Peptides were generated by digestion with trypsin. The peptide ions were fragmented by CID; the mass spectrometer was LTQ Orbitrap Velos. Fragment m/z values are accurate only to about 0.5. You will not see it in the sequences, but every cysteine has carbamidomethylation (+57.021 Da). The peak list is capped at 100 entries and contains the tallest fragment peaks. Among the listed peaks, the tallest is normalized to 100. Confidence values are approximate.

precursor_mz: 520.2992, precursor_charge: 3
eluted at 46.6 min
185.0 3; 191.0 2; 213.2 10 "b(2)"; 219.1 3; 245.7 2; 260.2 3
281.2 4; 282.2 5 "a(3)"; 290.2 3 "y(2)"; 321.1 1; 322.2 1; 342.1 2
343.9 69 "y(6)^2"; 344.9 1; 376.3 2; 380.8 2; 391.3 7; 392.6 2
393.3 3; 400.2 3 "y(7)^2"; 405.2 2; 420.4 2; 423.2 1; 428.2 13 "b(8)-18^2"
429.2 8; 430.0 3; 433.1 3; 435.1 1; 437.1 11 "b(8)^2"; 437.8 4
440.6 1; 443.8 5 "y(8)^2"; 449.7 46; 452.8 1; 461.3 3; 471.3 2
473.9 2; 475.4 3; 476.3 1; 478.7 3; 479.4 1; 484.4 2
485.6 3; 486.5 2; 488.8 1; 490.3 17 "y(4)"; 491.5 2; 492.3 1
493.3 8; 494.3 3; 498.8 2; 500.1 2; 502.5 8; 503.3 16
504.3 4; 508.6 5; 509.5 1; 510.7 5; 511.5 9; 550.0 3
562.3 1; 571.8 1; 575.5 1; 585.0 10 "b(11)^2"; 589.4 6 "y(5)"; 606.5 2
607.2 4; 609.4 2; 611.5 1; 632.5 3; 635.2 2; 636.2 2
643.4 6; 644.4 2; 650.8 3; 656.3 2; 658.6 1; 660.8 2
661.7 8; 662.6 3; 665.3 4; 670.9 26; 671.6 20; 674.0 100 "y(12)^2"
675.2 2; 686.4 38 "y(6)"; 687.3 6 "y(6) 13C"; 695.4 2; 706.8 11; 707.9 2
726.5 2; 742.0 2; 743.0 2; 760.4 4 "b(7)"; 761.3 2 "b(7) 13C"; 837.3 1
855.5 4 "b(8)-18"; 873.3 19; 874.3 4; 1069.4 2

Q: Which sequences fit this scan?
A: LVPVYTSLPVVTDR
Estimated probability: 99%
Competing matches: -